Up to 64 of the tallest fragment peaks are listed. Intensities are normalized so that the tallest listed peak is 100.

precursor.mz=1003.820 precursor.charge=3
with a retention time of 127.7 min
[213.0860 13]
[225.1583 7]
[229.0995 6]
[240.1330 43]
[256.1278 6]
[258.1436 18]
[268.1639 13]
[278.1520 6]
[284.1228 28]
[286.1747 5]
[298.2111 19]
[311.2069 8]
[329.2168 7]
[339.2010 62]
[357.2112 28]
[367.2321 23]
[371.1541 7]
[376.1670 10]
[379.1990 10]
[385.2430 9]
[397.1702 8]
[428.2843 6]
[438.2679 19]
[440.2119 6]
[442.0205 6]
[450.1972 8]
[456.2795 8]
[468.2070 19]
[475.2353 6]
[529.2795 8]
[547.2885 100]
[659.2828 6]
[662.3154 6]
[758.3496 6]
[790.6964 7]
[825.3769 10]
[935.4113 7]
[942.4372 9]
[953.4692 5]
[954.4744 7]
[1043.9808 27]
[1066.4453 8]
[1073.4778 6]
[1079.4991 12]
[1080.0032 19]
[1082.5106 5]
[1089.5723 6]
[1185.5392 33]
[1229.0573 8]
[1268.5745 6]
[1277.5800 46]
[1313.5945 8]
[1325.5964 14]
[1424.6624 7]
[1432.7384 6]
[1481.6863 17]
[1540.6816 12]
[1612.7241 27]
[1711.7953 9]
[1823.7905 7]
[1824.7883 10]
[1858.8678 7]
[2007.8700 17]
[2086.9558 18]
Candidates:
1. VVVSAPSPDAPMFVMGVNEEKYDPATMK: almost certain
Chemical formula: C133H209N31O42S3
Monoisotopic mass: 3008.4334 Da
Cleavages seen: 20 of 27
Protein: Glyceraldehyde-3-phosphate dehydrogenase (GAPDHS, A0A671WFH9)
Species: Sparus aurata
Stretches of unproven order: P8-D9, P11-M12, N18-E19, P24-A25, M27-K28
Assignments: PD internal = 213.0860, PM internal = 229.0995, EK-H2O internal = 240.1330, SAP internal = 256.1278, EK internal = 258.1436, VVS-H2O internal = 268.1639, y2 = 278.1520, PDA internal = 284.1228, VVS internal = 286.1747, b3 = 298.2111, VVSA internal = 357.2112, b4-H2O = 367.2321, SPDA internal = 371.1541, PMF internal = 376.1670, y3 = 379.1990, b4 = 385.2430, PSPD internal = 397.1702, a5 = 428.2843, b5-H2O = 438.2679, b5 = 456.2795, PSPDA internal = 468.2070, PMFV internal = 475.2353, y5-H2O = 529.2795, y5 = 547.2885, PDAPMF internal = 659.2828, y6 = 662.3154, y7 = 825.3769, y8 = 953.4692, y8 M+1 = 954.4744, y18++ = 1043.9808, y19++ = 1079.4991, y19++ M+1 = 1080.0032, y9 = 1082.5106, y21++ = 1185.5392, y22++ = 1229.0573, y23-H2O++ = 1268.5745, y23++ = 1277.5800, y11 = 1325.5964, y12 = 1424.6624, y13 = 1481.6863, y14 = 1612.7241, y15 = 1711.7953, y16 = 1858.8678, y18 = 2086.9558

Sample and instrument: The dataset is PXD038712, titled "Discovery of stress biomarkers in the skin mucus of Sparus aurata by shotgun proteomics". Organism of origin: Sparus aurata. Sample details: material: skin mucus; treatment: repeated net-handling. Protein cleavage by trypsin. Acquisition instrument: Q Exactive.